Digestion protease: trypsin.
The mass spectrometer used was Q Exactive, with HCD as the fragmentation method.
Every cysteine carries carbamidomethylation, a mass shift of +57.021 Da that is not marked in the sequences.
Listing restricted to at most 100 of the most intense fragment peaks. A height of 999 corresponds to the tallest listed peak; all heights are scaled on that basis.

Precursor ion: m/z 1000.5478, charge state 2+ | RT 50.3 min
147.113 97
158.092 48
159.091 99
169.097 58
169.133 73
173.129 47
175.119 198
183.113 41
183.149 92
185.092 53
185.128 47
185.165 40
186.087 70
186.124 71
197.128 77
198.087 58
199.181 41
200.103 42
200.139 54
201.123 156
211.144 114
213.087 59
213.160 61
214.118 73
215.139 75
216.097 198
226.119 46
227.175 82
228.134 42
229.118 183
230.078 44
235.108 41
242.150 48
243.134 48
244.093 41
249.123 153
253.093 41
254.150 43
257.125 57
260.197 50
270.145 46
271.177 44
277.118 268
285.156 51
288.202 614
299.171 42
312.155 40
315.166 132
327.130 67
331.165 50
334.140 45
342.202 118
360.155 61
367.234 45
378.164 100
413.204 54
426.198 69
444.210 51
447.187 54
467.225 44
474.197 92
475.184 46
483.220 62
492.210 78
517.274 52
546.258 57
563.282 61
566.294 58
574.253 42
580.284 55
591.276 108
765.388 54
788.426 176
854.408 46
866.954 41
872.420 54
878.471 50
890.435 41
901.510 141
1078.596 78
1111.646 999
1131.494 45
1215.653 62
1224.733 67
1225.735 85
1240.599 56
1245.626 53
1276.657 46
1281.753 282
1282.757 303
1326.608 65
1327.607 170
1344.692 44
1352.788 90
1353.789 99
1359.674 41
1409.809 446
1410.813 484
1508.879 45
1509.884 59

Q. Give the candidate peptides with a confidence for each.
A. {"FETNVGAGLPIIGTINDLR": "very strong"}

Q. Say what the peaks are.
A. 158.09 is y1-NH3+ | 175.12 is y1+ | 183.15 is LP-CO internal | 186.09 is GAG internal | 186.12 is NV-CO internal | 197.13 is TI-H2O internal | 198.09 is TN-H2O internal | 199.18 is II-CO internal | 200.14 is IN-CO internal | 201.12 is DL-CO internal | 211.14 is LP internal | 214.12 is NV internal | 215.14 is TI internal | 216.10 is TN internal | 227.18 is II internal | 228.13 is IN internal | 229.12 is DL internal | 230.08 is ND internal | 242.15 is AGL internal | 249.12 is a2+ | 271.18 is y2-NH3+ | 277.12 is b2+ | 285.16 is VGAG internal | 288.20 is y2+ | 299.17 is GAGL internal | 315.17 is TNV internal | 360.16 is b3-H2O+ | 378.16 is b3+ | 444.21 is ETNV internal | 474.20 is b4-H2O+ | 475.18 is b4-NH3+ | 492.21 is b4+ | 517.27 is y4+ | 563.28 is a5+ | 574.25 is b5-NH3+ | 591.28 is b5+ | 788.43 is y7+ | 872.42 is b9-NH3+ | 901.51 is y8+ | 1111.65 is y10+ | 1224.73 is y11+ | 1225.74 is y11+ isotope | 1281.75 is y12+ | 1282.76 is y12+ isotope | 1352.79 is y13+ | 1353.79 is y13+ isotope | 1409.81 is y14+ | 1410.81 is y14+ isotope | 1508.88 is y15+ | 1509.88 is y15+ isotope

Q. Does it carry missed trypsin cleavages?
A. None present.

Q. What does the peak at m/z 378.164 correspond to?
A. mz=378.164; ion=b3+; description=the first 3 residues (FET), charge 1+

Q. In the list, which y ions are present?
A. y1, y2, y4, y7, y8, y10, y11, y12, y13, y14 and y15.

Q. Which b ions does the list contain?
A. b2, b3, b4 and b5.